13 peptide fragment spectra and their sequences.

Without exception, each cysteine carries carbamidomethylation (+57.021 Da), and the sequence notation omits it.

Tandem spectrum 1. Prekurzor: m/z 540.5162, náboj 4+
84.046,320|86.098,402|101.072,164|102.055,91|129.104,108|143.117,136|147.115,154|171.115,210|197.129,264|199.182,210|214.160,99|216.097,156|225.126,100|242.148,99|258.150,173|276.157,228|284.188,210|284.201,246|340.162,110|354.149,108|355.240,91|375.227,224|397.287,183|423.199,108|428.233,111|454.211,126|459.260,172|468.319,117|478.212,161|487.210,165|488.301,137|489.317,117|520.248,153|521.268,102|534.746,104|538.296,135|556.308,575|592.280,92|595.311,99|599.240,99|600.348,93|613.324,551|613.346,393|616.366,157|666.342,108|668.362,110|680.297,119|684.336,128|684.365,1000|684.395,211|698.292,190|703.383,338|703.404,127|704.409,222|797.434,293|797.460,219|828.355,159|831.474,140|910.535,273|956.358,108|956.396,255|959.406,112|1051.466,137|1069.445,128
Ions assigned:
y(1) 147.115
y(2) 276.157
y(3) 375.227
y(4) 488.301
y(5) 616.366
y(6) 703.404
b(2) 242.148
b(8)++ 487.210
y(1)-H2O 129.104
y(2)-H2O 258.150
b(2)-NH3 225.126
b(6)-NH3 698.292
b(8)-NH3 956.396
b(8)-H2O++ 478.212
b(9)-H2O++ 534.746
a(1) 101.072
Imm-E-H2O 84.046
Imm-L/I 86.098
Imm-E 102.055
ID: QLDDKDEEINQQSQLVEK
How sure: high, 90%
Precursor mass error: -1.5 ppm
Explained intensity: 27%
Bonds covered: 8 of 17
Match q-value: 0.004

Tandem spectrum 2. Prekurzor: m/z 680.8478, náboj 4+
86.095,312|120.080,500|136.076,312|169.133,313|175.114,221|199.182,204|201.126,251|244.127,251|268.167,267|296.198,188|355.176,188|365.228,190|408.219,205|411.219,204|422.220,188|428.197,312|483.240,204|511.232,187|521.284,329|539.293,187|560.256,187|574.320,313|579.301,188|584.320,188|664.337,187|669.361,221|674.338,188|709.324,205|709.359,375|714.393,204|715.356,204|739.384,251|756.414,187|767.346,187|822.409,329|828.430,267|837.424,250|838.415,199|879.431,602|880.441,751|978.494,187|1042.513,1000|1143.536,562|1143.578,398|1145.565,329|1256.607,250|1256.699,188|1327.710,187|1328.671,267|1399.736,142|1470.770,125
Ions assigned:
y(5)++ 355.176
y(7) 879.431
y(8) 1042.513
y(9) 1143.578
y(11)++ 664.337
b(5) 539.293
int(PIG) 268.167
int(PVV) 296.198
int(PIGC) 428.197
Imm-L/I 86.095
Imm-F 120.080
Imm-Y 136.076
ID: ENPVVPIGCLATAAALTYGLYSFHR
How sure: high, 90%
Precursor mass error: -6.3 ppm
Explained intensity: 32%
Bonds covered: 6 of 24
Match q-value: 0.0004

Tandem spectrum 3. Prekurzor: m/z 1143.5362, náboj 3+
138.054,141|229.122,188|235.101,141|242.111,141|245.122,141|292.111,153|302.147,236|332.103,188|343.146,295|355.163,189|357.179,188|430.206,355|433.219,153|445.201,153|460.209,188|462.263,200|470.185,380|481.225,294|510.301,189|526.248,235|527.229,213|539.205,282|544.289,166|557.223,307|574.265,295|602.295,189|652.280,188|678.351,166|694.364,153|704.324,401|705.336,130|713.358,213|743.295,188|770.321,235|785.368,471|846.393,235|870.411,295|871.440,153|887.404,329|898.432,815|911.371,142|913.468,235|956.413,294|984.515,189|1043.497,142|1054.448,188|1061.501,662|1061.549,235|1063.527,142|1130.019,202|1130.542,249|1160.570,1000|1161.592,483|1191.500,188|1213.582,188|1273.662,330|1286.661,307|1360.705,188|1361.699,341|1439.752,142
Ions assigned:
y(4) 462.263
y(6) 785.368
y(7) 898.432
y(8) 1061.501
y(9) 1160.570
y(10) 1273.662
y(11) 1360.705
y(19)++ 1130.019
b(8) 887.404
y(2)-NH3 245.122
y(8)-H2O 1043.497
b(7)-H2O 770.321
b(9)-H2O 956.413
b(10)-NH3 1054.448
int(PGF) 302.147
int(GCN) 332.103
int(VLGC) 430.206
int(PQDE) 470.185
ID: EDVLGCNVSPVPGFQPQDESLVYLCYTVSR
How sure: high, 90%
Precursor mass error: -5.7 ppm
Explained intensity: 41%
Bonds covered: 9 of 29
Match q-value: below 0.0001

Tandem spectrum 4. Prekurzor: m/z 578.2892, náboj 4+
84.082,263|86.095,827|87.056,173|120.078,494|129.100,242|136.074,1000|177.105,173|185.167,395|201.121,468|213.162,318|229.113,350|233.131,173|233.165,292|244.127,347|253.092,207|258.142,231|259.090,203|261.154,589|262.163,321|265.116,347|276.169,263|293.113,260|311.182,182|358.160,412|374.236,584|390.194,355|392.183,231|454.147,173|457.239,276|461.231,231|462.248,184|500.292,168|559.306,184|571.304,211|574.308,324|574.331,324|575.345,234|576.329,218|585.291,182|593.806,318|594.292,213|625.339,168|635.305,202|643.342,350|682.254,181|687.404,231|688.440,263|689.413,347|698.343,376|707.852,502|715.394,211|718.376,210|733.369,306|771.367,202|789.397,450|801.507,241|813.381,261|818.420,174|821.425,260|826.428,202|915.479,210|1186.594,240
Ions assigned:
y(2) 261.154
y(3) 374.236
y(7) 821.425
y(10) 1186.594
y(10)++ 593.806
y(11)++ 643.342
y(12)++ 707.852
y(13)++ 789.397
b(2) 213.162
b(6) 733.369
y(2)-NH3 244.127
y(10)-NH3++ 585.291
a(2) 185.167
int(VEE) 358.160
int(YEV) 392.183
Imm-K-NH3 84.082
Imm-L/I 86.095
Imm-N 87.056
Imm-Y 136.074
ID: LVVEEYYEVLDHCSSILNK
How sure: high, 90%
Precursor mass error: +1.2 ppm
Explained intensity: 42%
Bonds covered: 8 of 18
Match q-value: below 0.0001

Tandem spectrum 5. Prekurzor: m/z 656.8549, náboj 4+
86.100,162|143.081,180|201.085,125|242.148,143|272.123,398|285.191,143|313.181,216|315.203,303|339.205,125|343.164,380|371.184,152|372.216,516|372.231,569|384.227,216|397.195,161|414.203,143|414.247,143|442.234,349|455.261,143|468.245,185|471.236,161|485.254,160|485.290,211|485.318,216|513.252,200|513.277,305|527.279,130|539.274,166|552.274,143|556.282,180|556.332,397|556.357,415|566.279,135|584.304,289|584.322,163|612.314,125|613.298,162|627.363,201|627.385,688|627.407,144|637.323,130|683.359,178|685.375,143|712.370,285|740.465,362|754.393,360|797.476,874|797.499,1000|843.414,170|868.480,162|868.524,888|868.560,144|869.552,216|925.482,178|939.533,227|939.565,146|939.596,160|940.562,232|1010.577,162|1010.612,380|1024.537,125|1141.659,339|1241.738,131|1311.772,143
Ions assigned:
y(3) 315.203
y(4) 372.231
y(5) 485.318
y(7) 627.385
y(8) 740.465
y(9) 797.499
y(10) 868.524
y(11) 939.565
y(12) 1010.612
y(13) 1141.659
b(2) 143.081
b(3) 272.123
b(4) 343.164
b(5) 442.234
b(7) 584.304
b(8)-H2O 637.323
int(AIGP) 339.205
ID: AAEAVAAAVGTGATTAAVMAAAGIAAIGPAK
How sure: very high, 99%
Precursor mass error: -3.7 ppm
Explained intensity: 41%
Bonds covered: 15 of 30
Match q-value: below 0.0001

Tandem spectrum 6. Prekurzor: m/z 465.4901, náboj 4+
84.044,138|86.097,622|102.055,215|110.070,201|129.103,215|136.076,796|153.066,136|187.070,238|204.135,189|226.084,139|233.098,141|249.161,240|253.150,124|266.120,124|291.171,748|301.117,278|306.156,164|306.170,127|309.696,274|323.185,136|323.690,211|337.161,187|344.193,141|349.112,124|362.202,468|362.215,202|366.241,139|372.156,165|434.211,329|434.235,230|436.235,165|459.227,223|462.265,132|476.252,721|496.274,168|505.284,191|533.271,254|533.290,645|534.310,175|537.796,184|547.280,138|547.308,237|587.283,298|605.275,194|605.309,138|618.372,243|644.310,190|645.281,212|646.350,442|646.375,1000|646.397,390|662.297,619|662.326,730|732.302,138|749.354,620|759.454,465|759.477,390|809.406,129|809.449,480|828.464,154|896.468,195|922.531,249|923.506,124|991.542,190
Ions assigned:
y(2) 204.135
y(3) 291.171
y(4) 362.202
y(5) 476.252
y(7) 662.326
y(8) 749.354
b(5) 547.308
b(6) 646.375
b(6)++ 323.690
b(7) 759.454
b(8) 922.531
b(9)++ 505.284
y(1)-H2O 129.103
y(4)-H2O 344.193
y(5)-NH3 459.227
y(6)-H2O 587.283
y(7)-H2O 644.310
y(7)-NH3 645.281
b(9)-H2O 991.542
b(9)-H2O++ 496.274
b(10)-NH3++ 547.280
int(GEN) 301.117
int(GENA) 372.156
int(AHQV) 436.235
int(PAHQV) 533.290
Imm-L/I 86.097
Imm-E 102.055
Imm-H 110.070
Imm-Y 136.076
ID: IPAHQVLYSTSGENASGK
How sure: very high, 99%
Precursor mass error: +4.9 ppm
Explained intensity: 59%
Bonds covered: 11 of 17
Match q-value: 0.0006

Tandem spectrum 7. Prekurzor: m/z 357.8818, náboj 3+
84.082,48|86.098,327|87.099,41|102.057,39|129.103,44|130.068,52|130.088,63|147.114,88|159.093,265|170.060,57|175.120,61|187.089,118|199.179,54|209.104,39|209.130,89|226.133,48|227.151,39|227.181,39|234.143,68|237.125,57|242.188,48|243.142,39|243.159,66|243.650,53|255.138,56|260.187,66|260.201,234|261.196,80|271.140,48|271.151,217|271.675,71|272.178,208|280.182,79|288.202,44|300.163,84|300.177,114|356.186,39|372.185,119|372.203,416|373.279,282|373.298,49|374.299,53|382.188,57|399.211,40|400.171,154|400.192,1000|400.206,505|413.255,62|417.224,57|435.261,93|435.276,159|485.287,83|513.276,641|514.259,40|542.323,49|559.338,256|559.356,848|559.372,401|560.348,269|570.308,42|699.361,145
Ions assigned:
y(1) 147.114
y(2) 260.201
y(3) 373.279
y(4) 559.356
y(4)++ 280.182
b(2) 271.151
b(3) 400.192
b(4) 513.276
b(5) 699.361
y(1)-H2O 129.103
y(1)-NH3 130.088
y(4)-NH3 542.323
y(4)-NH3++ 271.675
b(3)-H2O 382.188
a(2) 243.159
a(3) 372.203
int(IWL) 413.255
Imm-L/I 86.098
Imm-W 159.093
Imm-L/I isotope 87.099
ID: RNEIWLLK
How sure: very high, 99%
Precursor mass error: -0.1 ppm
Explained intensity: 55%
Bonds covered: 6 of 7
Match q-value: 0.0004

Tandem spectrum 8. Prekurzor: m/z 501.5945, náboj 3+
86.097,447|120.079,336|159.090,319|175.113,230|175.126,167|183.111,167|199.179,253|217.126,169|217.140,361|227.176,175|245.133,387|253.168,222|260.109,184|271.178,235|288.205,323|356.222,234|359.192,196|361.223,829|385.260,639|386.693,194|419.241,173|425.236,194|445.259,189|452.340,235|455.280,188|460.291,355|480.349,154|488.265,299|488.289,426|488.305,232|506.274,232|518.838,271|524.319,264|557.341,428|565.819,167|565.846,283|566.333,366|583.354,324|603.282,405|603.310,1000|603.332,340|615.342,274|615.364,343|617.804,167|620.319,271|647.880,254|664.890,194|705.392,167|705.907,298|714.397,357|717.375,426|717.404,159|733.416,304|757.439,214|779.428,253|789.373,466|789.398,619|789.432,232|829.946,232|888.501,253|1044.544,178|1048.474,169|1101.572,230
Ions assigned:
y(2) 288.205
y(4) 488.289
y(5) 603.310
y(6) 789.398
y(8) 1048.474
b(2) 227.176
b(3) 356.222
b(4) 455.280
b(6) 714.397
y(2)-NH3 271.178
y(6)-NH3++ 386.693
a(2) 199.179
Imm-L/I 86.097
Imm-W 159.090
ID: ILEVCVWDAELR
How sure: very high, 99%
Precursor mass error: +1.2 ppm
Explained intensity: 26%
Bonds covered: 7 of 11
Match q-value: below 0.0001

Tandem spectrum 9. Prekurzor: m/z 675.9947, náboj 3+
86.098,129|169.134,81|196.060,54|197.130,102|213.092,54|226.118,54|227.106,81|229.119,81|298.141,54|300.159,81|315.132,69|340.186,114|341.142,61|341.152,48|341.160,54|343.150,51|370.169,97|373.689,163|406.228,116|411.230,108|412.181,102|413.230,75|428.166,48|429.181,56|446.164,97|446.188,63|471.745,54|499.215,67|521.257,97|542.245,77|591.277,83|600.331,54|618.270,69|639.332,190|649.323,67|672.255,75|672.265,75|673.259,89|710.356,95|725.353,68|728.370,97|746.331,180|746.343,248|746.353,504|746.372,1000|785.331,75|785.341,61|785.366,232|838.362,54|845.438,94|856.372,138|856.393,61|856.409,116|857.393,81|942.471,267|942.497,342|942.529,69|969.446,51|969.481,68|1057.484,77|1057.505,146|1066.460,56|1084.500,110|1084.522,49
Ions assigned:
y(4) 406.228
y(5) 521.257
y(6) 649.323
y(7) 746.372
y(7)++ 373.689
y(8) 845.438
y(9) 942.497
y(9)++ 471.745
y(10) 1057.505
b(5) 446.164
b(7) 672.265
b(8) 785.341
b(9) 856.393
b(10) 969.481
b(11) 1084.500
y(7)-H2O 728.370
b(5)-H2O 428.166
b(9)-H2O 838.362
int(EAP) 298.141
int(QDA) 315.132
int(PEL) 340.186
int(PQDA) 412.181
int(PQDAS) 499.215
int(PELALD) 639.332
Imm-L/I 86.098
ID: MGGEAPELALDPVPQDASTK
How sure: very high, 99%
Precursor mass error: -5.0 ppm
Explained intensity: 47%
Bonds covered: 11 of 19
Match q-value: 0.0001

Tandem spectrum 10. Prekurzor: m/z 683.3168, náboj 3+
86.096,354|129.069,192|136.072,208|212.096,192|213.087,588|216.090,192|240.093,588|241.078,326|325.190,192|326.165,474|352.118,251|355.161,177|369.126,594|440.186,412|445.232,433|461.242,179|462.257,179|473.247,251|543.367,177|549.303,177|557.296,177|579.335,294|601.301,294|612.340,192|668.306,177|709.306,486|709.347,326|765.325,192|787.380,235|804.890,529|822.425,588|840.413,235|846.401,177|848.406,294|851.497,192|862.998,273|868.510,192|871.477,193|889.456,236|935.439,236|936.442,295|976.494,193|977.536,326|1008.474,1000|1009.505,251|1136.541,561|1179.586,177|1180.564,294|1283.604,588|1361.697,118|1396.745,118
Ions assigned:
y(4) 462.257
y(6) 709.306
y(6)++ 355.161
y(8) 1008.474
y(9) 1136.541
y(10) 1283.604
y(13)++ 804.890
y(14)++ 840.413
b(4) 440.186
y(4)-NH3 445.232
b(3)-NH3 352.118
int(PDLFQ) 601.301
int(PDLFQW) 787.380
Imm-L/I 86.096
ID: (-17.03)-QQEAPDLFQWLCSDSLK
How sure: high, 90%
Precursor mass error: -3.5 ppm
Explained intensity: 37%
Bonds covered: 7 of 16
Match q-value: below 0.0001

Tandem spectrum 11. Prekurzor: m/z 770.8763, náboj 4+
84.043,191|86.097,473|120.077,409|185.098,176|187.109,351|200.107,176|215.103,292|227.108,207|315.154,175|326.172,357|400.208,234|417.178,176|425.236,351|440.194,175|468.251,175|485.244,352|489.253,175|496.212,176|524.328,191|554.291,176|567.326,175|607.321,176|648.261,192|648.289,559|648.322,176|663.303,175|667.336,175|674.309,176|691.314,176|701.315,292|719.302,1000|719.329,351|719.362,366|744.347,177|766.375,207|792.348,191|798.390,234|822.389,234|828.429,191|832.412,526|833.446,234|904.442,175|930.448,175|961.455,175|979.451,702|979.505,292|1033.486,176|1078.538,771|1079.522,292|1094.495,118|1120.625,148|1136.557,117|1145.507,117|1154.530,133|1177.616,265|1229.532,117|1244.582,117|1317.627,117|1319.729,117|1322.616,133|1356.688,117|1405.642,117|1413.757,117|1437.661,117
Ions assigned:
y(5) 648.289
y(6) 719.329
y(9) 1078.538
y(10) 1177.616
b(2) 215.103
b(5) 485.244
b(8) 832.412
b(9) 961.455
b(12) 1317.627
y(16)-NH3++ 930.448
b(7)-H2O 667.336
a(2) 187.109
p-H2O++++ 766.375
int(PDL) 326.172
Imm-E-H2O 84.043
Imm-L/I 86.097
ID: DVAQALSFEDQICTPDLVVFLACANQR
How sure: high, 90%
Precursor mass error: +0.6 ppm
Explained intensity: 34%
Bonds covered: 9 of 26
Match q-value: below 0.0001

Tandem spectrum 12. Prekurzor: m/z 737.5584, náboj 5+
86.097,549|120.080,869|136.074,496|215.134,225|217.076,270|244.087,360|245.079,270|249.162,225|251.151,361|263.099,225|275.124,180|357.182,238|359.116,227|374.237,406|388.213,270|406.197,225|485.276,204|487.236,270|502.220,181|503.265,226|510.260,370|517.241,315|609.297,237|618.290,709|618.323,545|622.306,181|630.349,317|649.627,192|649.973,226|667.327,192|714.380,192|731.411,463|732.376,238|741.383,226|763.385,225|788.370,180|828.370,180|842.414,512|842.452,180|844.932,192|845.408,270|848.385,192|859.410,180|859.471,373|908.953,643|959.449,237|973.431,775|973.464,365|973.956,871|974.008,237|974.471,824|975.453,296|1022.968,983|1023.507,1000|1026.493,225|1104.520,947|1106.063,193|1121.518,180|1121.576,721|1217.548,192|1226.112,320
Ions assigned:
y(3) 374.237
y(8) 974.471
b(2) 251.151
b(3) 388.213
b(8)++ 510.260
b(13)++ 788.370
b(16)++ 973.464
b(17)++ 1022.968
b(18)++ 1104.520
y(4)-H2O 485.276
y(6)-NH3 714.380
y(7)-NH3 842.414
y(10)-NH3++ 609.297
int(YIE) 406.197
int(LNQF) 503.265
Imm-L/I 86.097
Imm-F 120.080
Imm-Y 136.074
ID: IHHELNQFCSAHTLQEVYIELFDQIDENLK
How sure: high, 90%
Precursor mass error: -4.6 ppm
Explained intensity: 37%
Bonds covered: 9 of 29
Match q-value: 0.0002

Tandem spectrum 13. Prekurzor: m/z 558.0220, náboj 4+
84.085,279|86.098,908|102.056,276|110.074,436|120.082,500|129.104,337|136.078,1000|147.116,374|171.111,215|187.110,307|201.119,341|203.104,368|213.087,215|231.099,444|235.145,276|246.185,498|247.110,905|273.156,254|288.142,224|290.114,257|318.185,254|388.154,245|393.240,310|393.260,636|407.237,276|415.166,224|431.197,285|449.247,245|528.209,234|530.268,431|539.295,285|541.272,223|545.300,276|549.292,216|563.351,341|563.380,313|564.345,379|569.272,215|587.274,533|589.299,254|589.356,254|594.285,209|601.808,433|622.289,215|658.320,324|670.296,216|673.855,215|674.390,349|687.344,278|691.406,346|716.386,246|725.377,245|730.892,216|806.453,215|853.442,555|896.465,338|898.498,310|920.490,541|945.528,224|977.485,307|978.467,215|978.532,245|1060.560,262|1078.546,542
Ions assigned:
y(1) 147.116
y(2) 246.185
y(3) 393.260
y(5) 563.351
y(6) 691.406
y(7) 806.453
y(9) 920.490
y(11) 1078.546
b(2) 231.099
b(6) 587.274
b(7) 658.320
y(1)-H2O 129.104
y(6)-NH3 674.390
y(11)-H2O 1060.560
b(2)-H2O 213.087
b(6)-H2O 569.272
a(2) 203.104
int(GIF) 318.185
Imm-L/I 86.098
Imm-E 102.056
Imm-F 120.082
Imm-Y 136.078
ID: TEVEAGASGYSVTGGGDQGIFVK
How sure: high, 90%
Precursor mass error: -0.4 ppm
Explained intensity: 43%
Bonds covered: 11 of 22
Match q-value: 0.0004

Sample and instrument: The sample is from Homo sapiens. Peptides were produced with trypsin as the protease. The instrument used was TripleTOF 5600.